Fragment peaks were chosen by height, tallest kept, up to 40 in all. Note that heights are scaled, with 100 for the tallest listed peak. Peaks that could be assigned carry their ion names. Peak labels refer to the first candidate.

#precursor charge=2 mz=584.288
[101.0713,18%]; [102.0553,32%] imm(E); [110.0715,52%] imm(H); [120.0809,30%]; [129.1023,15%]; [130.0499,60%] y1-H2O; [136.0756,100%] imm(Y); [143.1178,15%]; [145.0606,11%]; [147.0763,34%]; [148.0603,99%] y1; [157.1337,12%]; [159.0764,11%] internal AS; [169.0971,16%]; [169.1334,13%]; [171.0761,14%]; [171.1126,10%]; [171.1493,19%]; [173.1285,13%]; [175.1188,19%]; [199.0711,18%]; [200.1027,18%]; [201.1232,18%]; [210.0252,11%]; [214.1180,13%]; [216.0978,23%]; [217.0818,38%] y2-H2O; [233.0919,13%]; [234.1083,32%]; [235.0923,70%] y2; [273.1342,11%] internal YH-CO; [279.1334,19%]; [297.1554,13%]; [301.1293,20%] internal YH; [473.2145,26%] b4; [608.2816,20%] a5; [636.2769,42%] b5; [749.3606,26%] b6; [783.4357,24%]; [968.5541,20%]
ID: ATYHYILASE
Probability: 0.99
Could also be: none
Formula: C54H78N12O17
Monoisotopic mass: 1166.5608 Da
Explained intensity: 57%
Backbone bonds with an ion: 5 of 9
From protein: DUF2488 family protein (Synpcc7942_0988, Q31PK1)
Peptide ends: one end was not made by the enzyme
Stretches of unproven order: A1-H4, L7-A8

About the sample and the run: organism=Synechococcus elongatus PCC 7942 = FACHB-805. Experimental condition: strain: PCC 7942; material: isolated thylakoid membranes; genotype: wild type; medium: BG11; treatment: growth light (40 µmol photons m-2 s-1); time: 14 days. The peptides come from proteins digested with trypsin. Acquisition was done on Q Exactive.